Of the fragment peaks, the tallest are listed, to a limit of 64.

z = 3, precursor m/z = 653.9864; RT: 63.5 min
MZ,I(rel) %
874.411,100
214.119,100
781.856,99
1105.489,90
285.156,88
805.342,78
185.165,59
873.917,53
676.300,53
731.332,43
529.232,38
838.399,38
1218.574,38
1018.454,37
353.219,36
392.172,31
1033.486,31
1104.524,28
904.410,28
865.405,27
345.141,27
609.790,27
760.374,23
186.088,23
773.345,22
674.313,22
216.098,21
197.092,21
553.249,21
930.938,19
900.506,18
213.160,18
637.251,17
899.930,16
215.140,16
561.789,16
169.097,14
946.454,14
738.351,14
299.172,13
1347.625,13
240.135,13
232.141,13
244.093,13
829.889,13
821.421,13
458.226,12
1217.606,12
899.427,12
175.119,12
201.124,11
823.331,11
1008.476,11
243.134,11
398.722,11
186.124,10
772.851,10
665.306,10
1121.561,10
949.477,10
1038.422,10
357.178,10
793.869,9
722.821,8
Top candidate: VNALTNELSNVEFHC[Carbamidomethyl]GR
Est. probability: 99%
PTMs: carbamidomethylation on C15
Formula: C82H130N26O28S
Calculated mass: 1958.9269 Da
Backbone bonds with an ion: 16 of 16
Source protein: tRNA (uracil-5-)-methyltransferase homolog A (Trmt2a, G3HEQ2)
Organism: Cricetulus griseus
Measured neutral mass: 1958.937 Da
Assigned peaks: 175.119 = y(1); 186.088 = int(NA); 186.124 = a(2); 197.092 = b(2)-17; 201.124 = int(LS); 214.119 = b(2); 215.140 = int(LT); 216.098 = int(TN); 232.141 = y(2); 243.134 = int(EL); 244.093 = int(NE); 285.156 = b(3); 299.172 = int(NAL); 345.141 = int(TNE); 357.178 = int(NEL); 392.172 = y(3); 458.226 = int(LTNE); 529.232 = y(4); 553.249 = y(9)^2+; 609.790 = y(10)^2+; 665.306 = y(11)-18^2+; 674.313 = y(11)^2+; 676.300 = y(5); 722.821 = y(12)-17^2+; 731.332 = y(12)^2+; 772.851 = y(13)-18^2+; 773.345 = y(13)-17^2+; 781.856 = y(13)^2+; 805.342 = y(6); 829.889 = y(14)-17^2+; 838.399 = y(14)^2+; 865.405 = y(15)-17^2+; 873.917 = y(15)^2+; 874.411 = y(15)^2+ M+1; 904.410 = y(7); 930.938 = y(16)^2+; 1018.454 = y(8); 1105.489 = y(9); 1218.574 = y(10); 1347.625 = y(11)
Probably mixed in: LVGSQEELASWGHEYVR [z=3] - 213.160 = b(2); 760.374 = y(6); 946.454 = y(7); 1033.486 = y(8); 1104.524 = y(9); 1217.606 = y(10)

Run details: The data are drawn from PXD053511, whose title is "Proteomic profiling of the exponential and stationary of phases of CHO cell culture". The sample was prepared from Cricetulus griseus. Recorded for this sample: strain: CHO-K1GS (non-antibody producing); material: cell pellet; medium: CD FortiCHO with 4 mM L-glutamine; treatment: cycloheximide before harvest; dose: 100 µg/ml for 5 min; time: 96 h (exponential phase). The protease used was trypsin. The spectra come from Orbitrap Eclipse, and fragmentation was by HCD.